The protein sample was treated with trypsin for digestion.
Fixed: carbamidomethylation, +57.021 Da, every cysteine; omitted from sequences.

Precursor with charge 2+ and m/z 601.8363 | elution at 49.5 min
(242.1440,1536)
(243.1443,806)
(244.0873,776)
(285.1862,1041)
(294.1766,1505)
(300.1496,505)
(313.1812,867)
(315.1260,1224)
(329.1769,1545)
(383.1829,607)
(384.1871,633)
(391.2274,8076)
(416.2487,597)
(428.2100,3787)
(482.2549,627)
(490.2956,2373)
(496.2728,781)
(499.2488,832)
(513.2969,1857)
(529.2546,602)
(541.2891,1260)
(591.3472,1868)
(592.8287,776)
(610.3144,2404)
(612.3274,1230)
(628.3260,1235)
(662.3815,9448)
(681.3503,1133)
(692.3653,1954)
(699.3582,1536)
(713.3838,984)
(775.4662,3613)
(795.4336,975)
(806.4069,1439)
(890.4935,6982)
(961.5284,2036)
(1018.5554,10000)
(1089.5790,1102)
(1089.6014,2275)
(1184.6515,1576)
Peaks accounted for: y2 = 294.18, y3 = 391.23, y4 = 490.30, y5 = 591.35, y6 = 662.38, y7 = 775.47, y8 = 890.49, y9 = 961.53, y10 = 1018.56, y11 = 1089.60, b3 = 242.14, b4 = 313.18, b5 = 428.21, b6 = 541.29, b7 = 612.33, b8 = 713.38, a6 = 513.30, precursor-H2O^2 = 592.83, internal-AGAD = 315.13
What it could be: {"LAGADIATVPFK": "secure"}
Monoisotopic mass: 1201.6707 Da
Precursor mass error: -10.5 ppm
Order not shown by the fragments: F11-K12